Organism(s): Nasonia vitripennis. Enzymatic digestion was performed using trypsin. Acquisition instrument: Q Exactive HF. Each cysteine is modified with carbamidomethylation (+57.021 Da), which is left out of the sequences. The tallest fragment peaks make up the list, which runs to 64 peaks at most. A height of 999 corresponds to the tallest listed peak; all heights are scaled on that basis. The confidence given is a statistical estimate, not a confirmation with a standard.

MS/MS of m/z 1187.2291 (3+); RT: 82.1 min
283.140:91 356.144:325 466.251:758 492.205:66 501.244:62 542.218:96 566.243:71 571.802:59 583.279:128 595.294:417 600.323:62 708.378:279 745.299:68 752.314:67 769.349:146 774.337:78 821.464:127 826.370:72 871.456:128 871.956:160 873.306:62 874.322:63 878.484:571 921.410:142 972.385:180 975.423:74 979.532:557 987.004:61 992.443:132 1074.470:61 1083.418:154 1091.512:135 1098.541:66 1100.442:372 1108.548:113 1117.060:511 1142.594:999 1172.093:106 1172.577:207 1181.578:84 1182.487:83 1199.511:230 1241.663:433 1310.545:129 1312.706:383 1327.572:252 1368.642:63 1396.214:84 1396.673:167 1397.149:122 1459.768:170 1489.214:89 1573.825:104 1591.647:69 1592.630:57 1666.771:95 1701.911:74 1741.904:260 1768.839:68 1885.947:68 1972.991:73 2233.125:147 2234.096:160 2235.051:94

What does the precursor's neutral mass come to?
Taking the proton mass 1.00728 off the m/z and then multiplying by 3 gives 3558.665 Da.

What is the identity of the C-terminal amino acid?
It is arginine (R).

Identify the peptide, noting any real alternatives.
LNPEEWGCNVQPYSGSPANFAVYTGLIEPHGR (high, 99%)

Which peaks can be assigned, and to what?
466.251 [y4] | 595.294 [y5] | 708.378 [y6] | 821.464 [y7] | 878.484 [y8] | 979.532 [y9] | 1142.594 [y10] | 571.802 [y10^2] | 1241.663 [y11] | 1312.706 [y12] | 1459.768 [y13] | 1573.825 [y14] | 1741.904 [y16] | 871.456 [y16^2] | 1885.947 [y18] | 1972.991 [y19] | 987.004 [y19^2] | 2233.125 [y21] | 1117.060 [y21^2] | 1489.214 [y27^2] | 1666.771 [y30^2] | 583.279 [b5] | 769.349 [b6] | 826.370 [b7] | 1100.442 [b9] | 1199.511 [b10] | 1327.572 [b11] | 1108.548 [y21-17^2] | 1172.093 [y22-18^2] | 1172.577 [y22-17^2] | 566.243 [b5-17] | 1083.418 [b9-17] | 1182.487 [b10-17] | 1310.545 [b11-17] | 283.140 [PAN internal] | 356.144 [PEE internal] | 492.205 [PYSGS internal] | 501.244 [PANFA internal] | 871.956 [y16^2 M+1]

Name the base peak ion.
That's y10 at m/z 1142.594, in other words the last 10 residues (YTGLIEPHGR), charge 1+.

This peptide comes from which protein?
Serine hydroxymethyltransferase (A0A7M6UVA2), residues 115 to 146 (not unique: other genes encoding it, 1).